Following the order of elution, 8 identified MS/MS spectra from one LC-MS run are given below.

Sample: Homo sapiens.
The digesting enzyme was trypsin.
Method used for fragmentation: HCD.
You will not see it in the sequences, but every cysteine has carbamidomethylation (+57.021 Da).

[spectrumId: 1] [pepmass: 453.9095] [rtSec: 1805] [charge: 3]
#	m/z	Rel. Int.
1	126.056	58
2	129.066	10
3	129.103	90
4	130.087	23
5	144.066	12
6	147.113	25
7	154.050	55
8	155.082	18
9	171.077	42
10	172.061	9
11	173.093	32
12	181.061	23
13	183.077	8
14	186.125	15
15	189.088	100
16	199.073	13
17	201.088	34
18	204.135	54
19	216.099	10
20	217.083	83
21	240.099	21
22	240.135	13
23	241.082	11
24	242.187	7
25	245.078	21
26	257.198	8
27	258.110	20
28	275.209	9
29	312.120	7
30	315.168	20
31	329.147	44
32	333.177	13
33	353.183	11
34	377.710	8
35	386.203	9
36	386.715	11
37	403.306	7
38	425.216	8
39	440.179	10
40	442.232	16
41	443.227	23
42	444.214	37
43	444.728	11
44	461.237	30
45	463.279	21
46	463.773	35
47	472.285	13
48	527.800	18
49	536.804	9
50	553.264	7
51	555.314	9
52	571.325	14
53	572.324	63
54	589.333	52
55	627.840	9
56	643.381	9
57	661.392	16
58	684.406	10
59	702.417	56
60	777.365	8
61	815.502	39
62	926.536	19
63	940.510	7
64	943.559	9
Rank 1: SQ[Deamidated]AEQLLKQEGK (confident)
Share of listed intensity explained: 71%; Residues the ladder does not order: S1-Q2
Matched peaks: 147.113: y1, 204.135: y2, 333.177: y3, 461.237: y4, 589.333: y5, 702.417: y6, 815.502: y7, 943.559: y8, 472.285: y8++, 536.804: y9++, 572.324: y10++, 217.083: b2, 129.103: y1-H2O, 130.087: y1-NH3, 186.125: y2-H2O, 315.168: y3-H2O, 443.227: y4-H2O, 444.214: y4-NH3, 571.325: y5-H2O, 684.406: y6-H2O, 926.536: y8-NH3, 463.279: y8-H2O++, 463.773: y8-NH3++, 527.800: y9-H2O++, 627.840: y11-H2O++, 199.073: b2-H2O, 189.088: a2, 173.093: Q[Deamidated]A-CO internal, 201.088: Q[Deamidated]A internal, 240.099: EQ-H2O internal, 242.187: LK internal, 258.110: EQ internal, 329.147: AEQ internal, 386.203: KQE internal, 442.232: AEQL internal

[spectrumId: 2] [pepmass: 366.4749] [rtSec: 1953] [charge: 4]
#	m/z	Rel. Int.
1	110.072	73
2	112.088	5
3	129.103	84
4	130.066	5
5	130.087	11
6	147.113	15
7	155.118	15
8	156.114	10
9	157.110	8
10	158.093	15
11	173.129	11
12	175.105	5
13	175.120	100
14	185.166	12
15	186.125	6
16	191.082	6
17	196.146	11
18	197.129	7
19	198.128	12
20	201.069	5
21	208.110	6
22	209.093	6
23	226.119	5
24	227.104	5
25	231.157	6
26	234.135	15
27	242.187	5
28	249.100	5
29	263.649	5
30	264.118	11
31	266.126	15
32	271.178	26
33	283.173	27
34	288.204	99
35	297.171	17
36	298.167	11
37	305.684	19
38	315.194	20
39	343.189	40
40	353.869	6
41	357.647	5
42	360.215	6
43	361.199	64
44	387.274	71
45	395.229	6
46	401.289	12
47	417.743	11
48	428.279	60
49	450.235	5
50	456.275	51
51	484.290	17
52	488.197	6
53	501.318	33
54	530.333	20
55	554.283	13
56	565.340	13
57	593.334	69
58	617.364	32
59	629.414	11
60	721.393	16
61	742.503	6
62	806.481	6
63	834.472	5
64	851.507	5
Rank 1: RWIHQLKNVIR (confident)
Share of listed intensity explained: 65%; Residues the ladder does not order: R1-W2
Matched peaks: 175.120: y1, 288.204: y2, 387.274: y3, 501.318: y4, 629.414: y5, 742.503: y6, 343.189: b2, 456.275: b3, 593.334: b4, 297.171: b4++, 721.393: b5, 361.199: b5++, 834.472: b6, 417.743: b6++, 157.110: y1-H2O, 158.093: y1-NH3, 271.178: y2-NH3, 484.290: y4-NH3, 315.194: a2, 428.279: a3, 565.340: a4, 806.481: a6, 242.187: LK internal, 266.126: HQ internal, 110.072: imm(H), 112.088: imm(R-NH3)

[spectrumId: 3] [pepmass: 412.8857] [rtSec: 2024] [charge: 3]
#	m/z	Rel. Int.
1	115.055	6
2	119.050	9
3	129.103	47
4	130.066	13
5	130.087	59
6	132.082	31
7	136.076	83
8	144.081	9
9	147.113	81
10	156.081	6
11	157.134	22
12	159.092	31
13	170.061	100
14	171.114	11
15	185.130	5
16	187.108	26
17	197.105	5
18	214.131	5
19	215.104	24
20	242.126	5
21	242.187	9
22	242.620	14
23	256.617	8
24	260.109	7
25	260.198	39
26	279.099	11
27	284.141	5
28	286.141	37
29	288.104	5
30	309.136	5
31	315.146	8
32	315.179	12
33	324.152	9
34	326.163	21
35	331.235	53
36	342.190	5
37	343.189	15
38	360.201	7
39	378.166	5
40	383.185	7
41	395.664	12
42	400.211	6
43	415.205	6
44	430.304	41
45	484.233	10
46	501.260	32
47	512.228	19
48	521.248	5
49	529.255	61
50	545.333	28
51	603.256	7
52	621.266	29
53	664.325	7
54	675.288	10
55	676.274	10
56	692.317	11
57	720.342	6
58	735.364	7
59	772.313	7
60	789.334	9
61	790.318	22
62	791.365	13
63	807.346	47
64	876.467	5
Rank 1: WRGQ[Deamidated]YDVAIK (confident)
Share of listed intensity explained: 71%; Residues the ladder does not order: W1-R2
Matched peaks: 147.113: y1, 260.198: y2, 331.235: y3, 430.304: y4, 545.333: y5, 343.189: b2, 400.211: b3, 529.255: b4, 692.317: b5, 807.346: b6, 129.103: y1-H2O, 130.087: y1-NH3, 242.187: y2-H2O, 326.163: b2-NH3, 383.185: b3-NH3, 512.228: b4-NH3, 256.617: b4-NH3++, 675.288: b5-NH3, 789.334: b6-H2O, 790.318: b6-NH3, 395.664: b6-NH3++, 501.260: a4, 664.325: a5, 157.134: AI-CO internal, 171.114: VA internal, 185.130: AI internal, 187.108: DV-CO internal, 214.131: RG internal, 215.104: DV internal, 279.099: YD internal, 286.141: DVA internal, 378.166: YDV internal, 136.076: imm(Y), 159.092: imm(W)

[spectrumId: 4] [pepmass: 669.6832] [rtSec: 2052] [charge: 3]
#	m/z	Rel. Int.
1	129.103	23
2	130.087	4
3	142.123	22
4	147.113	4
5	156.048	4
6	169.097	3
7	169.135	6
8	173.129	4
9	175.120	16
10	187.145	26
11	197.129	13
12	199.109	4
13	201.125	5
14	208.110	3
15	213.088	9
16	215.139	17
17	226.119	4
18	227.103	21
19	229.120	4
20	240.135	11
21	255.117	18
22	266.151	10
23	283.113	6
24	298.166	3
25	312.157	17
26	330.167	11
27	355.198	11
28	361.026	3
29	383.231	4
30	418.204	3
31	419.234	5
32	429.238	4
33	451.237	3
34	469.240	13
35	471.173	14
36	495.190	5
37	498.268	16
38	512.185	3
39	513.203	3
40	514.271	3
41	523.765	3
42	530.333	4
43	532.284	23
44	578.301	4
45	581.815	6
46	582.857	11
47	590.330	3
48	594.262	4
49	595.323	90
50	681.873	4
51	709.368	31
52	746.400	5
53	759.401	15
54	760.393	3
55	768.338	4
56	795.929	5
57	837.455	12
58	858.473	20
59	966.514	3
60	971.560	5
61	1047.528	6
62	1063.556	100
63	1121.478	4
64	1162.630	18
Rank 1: [Acetyl]-ITCVETVVPEKNPPPER (confident)
Share of listed intensity explained: 61%; Residues the ladder does not order: I1-C3, T6-V7, P14-E16
Matched peaks: 175.120: y1, 498.268: y4, 595.323: y5, 298.166: y5++, 709.368: y6, 837.455: y7, 419.234: y7++, 966.514: y8, 1063.556: y9, 532.284: y9++, 1162.630: y10, 581.815: y10++, 681.873: y12++, 746.400: y13++, 795.929: y14++, 578.301: y5-NH3, 523.765: y9-NH3++, 169.135: VP-CO internal, 173.129: TV-CO internal, 197.129: VP internal, 199.109: PE-CO internal, 201.125: TV internal, 227.103: PE internal, 229.120: VE internal, 312.157: VET-H2O internal, 330.167: VET internal, 355.198: PEK internal, 429.238: VETV internal, 469.240: PEKN internal

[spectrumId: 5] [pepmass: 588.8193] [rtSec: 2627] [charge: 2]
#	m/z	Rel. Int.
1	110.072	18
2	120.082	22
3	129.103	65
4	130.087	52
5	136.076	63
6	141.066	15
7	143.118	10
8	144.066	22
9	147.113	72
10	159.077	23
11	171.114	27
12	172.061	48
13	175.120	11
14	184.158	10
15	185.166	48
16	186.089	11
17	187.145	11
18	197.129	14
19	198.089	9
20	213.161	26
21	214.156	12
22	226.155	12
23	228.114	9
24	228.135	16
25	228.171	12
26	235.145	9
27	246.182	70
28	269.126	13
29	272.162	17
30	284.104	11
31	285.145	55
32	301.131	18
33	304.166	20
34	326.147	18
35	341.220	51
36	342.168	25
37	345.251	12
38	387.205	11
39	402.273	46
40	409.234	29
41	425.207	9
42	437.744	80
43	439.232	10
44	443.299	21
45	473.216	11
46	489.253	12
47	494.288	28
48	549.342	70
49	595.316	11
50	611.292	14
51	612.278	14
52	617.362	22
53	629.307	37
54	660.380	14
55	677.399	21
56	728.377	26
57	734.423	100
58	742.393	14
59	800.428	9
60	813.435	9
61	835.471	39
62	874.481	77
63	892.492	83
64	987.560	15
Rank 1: [Acetyl]-ELGTGQFGVVK (confident)
Share of listed intensity explained: 66%; Residues the ladder does not order: none
Matched peaks: 147.113: y1, 246.182: y2, 345.251: y3, 402.273: y4, 549.342: y5, 677.399: y6, 734.423: y7, 835.471: y8, 892.492: y9, 172.061: b1, 285.145: b2, 342.168: b3, 129.103: y1-H2O, 130.087: y1-NH3, 228.171: y2-H2O, 660.380: y6-NH3, 409.234: y8-H2O++, 874.481: y9-H2O, 437.744: y9-H2O++, 987.560: y10-H2O, 494.288: y10-H2O++, 425.207: b4-H2O, 144.066: a1, 141.066: GT-H2O internal, 143.118: LG-CO internal, 159.077: GT internal, 171.114: LG internal, 186.089: GQ internal, 272.162: LGT internal, 304.166: FGV internal, 120.082: imm(F)

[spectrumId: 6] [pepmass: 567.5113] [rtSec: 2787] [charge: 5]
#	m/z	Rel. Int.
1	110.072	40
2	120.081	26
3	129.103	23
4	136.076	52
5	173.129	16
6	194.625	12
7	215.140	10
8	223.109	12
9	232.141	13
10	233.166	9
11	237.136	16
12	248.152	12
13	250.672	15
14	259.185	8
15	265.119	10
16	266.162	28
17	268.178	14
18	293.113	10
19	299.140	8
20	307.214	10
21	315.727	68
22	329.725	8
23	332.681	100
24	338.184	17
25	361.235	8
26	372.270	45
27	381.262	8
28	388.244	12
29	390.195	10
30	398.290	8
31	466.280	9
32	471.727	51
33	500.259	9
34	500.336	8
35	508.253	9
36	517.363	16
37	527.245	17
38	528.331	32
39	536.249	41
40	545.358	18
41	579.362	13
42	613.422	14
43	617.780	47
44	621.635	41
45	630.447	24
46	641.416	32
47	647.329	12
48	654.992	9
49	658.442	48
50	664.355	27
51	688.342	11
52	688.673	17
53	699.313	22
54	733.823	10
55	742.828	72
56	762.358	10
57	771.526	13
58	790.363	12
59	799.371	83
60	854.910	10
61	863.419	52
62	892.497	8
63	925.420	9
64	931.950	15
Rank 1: KRLFLLTVHKLSYYEYDFERGR (confident)
Share of listed intensity explained: 80%; Residues the ladder does not order: K1-L3, T7-V8, F18-E19, G21-R22
Matched peaks: 232.141: y2, 388.244: y3, 194.625: y3++, 664.355: y5, 332.681: y5++, 390.195: y6++, 471.727: y7++, 536.249: y8++, 617.780: y9++, 699.313: y10++, 742.828: y11++, 799.371: y12++, 863.419: y13++, 931.950: y14++, 621.635: y14+++, 688.342: y16+++, 398.290: b3, 545.358: b4, 658.442: b5, 329.725: b5++, 771.526: b6, 500.259: y4-NH3, 647.329: y5-NH3, 762.358: y6-NH3, 925.420: y7-NH3, 527.245: y8-H2O++, 733.823: y11-H2O++, 790.363: y12-H2O++, 854.910: y13-NH3++, 268.178: b2-NH3, 381.262: b3-NH3, 528.331: b4-NH3, 641.416: b5-NH3, 517.363: a4, 630.447: a5, 215.140: LT internal, 237.136: VH internal, 265.119: YE-CO internal, 266.162: HK internal, 293.113: YE internal, 338.184: TVH internal, 466.280: TVHK internal, 110.072: imm(H), 120.081: imm(F), 136.076: imm(Y), 688.673: y16+++ 13C

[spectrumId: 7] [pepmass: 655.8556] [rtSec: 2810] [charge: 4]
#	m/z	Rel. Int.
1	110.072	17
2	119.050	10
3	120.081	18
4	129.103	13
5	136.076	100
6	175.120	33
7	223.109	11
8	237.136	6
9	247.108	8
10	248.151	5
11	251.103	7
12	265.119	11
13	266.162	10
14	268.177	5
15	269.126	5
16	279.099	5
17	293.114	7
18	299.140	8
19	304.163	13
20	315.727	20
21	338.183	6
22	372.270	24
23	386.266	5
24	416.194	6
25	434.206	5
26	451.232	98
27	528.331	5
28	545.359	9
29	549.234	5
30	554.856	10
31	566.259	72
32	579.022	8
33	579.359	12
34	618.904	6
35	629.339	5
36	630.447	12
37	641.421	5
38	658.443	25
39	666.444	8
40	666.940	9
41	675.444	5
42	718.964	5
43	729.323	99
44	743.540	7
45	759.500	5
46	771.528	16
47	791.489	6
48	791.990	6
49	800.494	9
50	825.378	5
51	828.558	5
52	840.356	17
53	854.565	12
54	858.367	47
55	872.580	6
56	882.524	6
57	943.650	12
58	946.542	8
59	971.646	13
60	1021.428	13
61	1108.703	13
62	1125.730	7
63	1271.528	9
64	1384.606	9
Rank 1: KRLFLLTVHKLSYYEYDFER (confident)
Share of listed intensity explained: 84%; Residues the ladder does not order: K1-F4
Matched peaks: 175.120: y1, 304.163: y2, 451.232: y3, 566.259: y4, 729.323: y5, 858.367: y6, 1021.428: y7, 1271.528: y9, 1384.606: y10, 825.378: y12++, 545.359: b4, 658.443: b5, 771.528: b6, 386.266: b6++, 872.580: b7, 971.646: b8, 1108.703: b9, 554.856: b9++, 618.904: b10++, 675.444: b11++, 718.964: b12++, 800.494: b13++, 946.542: b15++, 434.206: y3-NH3, 549.234: y4-NH3, 840.356: y6-H2O, 268.177: b2-NH3, 528.331: b4-NH3, 641.421: b5-NH3, 854.565: b7-H2O, 666.444: b11-H2O++, 791.489: b13-H2O++, 630.447: a5, 943.650: a8, 223.109: SY-CO internal, 237.136: VH internal, 251.103: SY internal, 265.119: YE-CO internal, 266.162: HK internal, 279.099: YD internal, 293.114: YE internal, 338.183: TVH internal, 110.072: imm(H), 120.081: imm(F), 136.076: imm(Y), 666.940: b11-H2O++ 13C, 791.990: b13-H2O++ 13C

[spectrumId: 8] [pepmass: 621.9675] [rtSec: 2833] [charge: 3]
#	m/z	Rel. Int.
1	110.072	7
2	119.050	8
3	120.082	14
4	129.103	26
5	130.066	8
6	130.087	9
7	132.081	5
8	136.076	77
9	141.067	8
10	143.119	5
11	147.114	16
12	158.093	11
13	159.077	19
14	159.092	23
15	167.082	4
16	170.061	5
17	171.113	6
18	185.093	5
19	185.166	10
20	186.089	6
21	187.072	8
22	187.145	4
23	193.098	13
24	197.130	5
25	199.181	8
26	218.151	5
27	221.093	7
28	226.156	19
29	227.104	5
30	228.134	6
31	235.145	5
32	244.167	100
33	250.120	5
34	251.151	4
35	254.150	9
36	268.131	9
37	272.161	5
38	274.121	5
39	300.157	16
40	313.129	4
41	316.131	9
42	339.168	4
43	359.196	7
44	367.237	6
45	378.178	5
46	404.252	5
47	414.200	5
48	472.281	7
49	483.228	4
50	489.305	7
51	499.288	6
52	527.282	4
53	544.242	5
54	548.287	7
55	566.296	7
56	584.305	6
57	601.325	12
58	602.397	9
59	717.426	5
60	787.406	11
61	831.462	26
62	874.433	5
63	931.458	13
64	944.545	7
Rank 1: N[Deamidated]APSTAGLGYGSWEIDPK (fairly confident); alternatively NAPSTAGLGYGSWEIDPK as its M+1 isotope (doubtful)
The 1 Da shift has two readings: isotope or deamidation.
Share of listed intensity explained: 62%; Residues the ladder does not order: N1-A2, P3-Y10
Matched peaks, assuming the first: 147.114: y1, 244.167: y2, 359.196: y3, 472.281: y4, 601.325: y5, 787.406: y6, 874.433: y7, 931.458: y8, 187.072: b2, 129.103: y1-H2O, 130.087: y1-NH3, 226.156: y2-H2O, 228.134: y4-NH3++, 584.305: y5-NH3, 159.077: a2, 143.119: GL-CO internal, 167.082: PS-H2O internal, 171.113: GL internal, 185.093: PS internal, 193.098: GY-CO internal, 221.093: GY internal, 274.121: SW internal, 316.131: WE internal, 414.200: PSTAG internal, 527.282: PSTAGL internal, 544.242: WEID internal, 136.076: imm(Y), 159.092: imm(W)